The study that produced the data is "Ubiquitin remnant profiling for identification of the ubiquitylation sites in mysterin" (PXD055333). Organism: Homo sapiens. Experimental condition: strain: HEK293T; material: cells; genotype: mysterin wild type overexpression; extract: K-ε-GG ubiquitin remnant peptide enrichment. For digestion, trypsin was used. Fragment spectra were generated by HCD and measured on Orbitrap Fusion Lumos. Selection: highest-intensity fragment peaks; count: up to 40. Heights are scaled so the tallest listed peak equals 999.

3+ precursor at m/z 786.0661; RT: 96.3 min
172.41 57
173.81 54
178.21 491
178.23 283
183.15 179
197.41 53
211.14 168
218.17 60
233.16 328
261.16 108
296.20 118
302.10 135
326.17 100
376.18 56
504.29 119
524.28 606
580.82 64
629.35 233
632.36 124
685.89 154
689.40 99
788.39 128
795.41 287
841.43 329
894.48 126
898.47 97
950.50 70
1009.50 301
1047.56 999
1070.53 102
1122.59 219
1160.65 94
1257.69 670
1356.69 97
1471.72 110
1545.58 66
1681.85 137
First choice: FLDGELPLDSFIDVYQSK[+114.0429]R
ID confidence: firm, 99%
Modifications: a diglycine remnant of ubiquitin on K18
Monoisotopic mass: 2355.1747 Da
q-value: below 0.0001
From protein: Vacuolar protein sorting-associated protein 37B (VPS37B, Q9H9H4)
Measured neutral mass: 2355.176 Da
Residues whose order the peaks leave open: F1-L2, G4-L6, P7-L8, S10-F11, S17-R19
Assignments: y3 504.29, y4 632.36, y5 795.41, y6 894.48, y7 1009.50, y8 1122.59, y10 1356.69, y11 1471.72, y13 1681.85, y13²⁺ 841.43, b2 261.16, b3 376.18, a2 233.16, int DGE 302.10, int PLD 326.17
Likely interfering peptide: ISLPLPNFSSLNLR (2+), giving y8 950.50, y9 1047.56, y10 1160.65, y11 1257.69